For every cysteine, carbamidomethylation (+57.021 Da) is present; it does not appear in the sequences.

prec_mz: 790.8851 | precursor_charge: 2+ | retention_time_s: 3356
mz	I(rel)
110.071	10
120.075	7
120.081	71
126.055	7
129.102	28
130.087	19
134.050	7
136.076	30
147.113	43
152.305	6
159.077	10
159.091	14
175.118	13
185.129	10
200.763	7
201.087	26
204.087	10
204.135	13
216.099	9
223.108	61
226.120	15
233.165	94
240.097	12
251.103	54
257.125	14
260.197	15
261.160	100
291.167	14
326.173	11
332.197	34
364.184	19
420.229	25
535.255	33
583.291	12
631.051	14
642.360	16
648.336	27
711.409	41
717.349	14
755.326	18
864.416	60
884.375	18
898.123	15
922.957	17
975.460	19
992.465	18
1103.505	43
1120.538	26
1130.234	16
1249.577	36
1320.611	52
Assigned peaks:
147.113: y1+ +K
260.197: y2+ +L
420.229: y3+ +C
535.255: y4+ +D
648.336: y5+ +I
864.416: y7+ +SE
992.465: y8+ +Q
1120.538: y9+ +Q
1249.577: y10+ +E
1320.611: y11+ +A
261.160: b2+ +FL
332.197: b3+ +A
717.349: b6+ +EQQ
129.102: y1-H2O+
130.087: y1-NH3+
975.460: y8-NH3+
1103.505: y9-NH3+
233.165: a2+
185.129: internal-LA
201.087: internal-AE
216.099: internal-QS
257.125: internal-QQ
120.081: imm F
Suggested sequence: FLAEQQSEIDCLK (99%)
Modifications: only the fixed ones | Formula: C68H109N17O24S | Error: +0.3 ppm | Matched intensity: 63% | Backbone bonds with an ion: 10 of 12 | Protein match: Nucleoprotein TPR (Tpr, F6ZDS4) | Protein's organism: Mus musculus | Neutral mass: 1579.756 Da | Order not fixed by the main ion series: F1-L2, S7-E8

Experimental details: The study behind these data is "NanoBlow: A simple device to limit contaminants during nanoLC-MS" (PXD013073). Sample species: Mus musculus. Recorded for this sample: material: brain tryptic digest; dose: 100 ng peptide injected. The peptides result from digestion with trypsin. MS2 spectra: HCD, acquired on Q Exactive.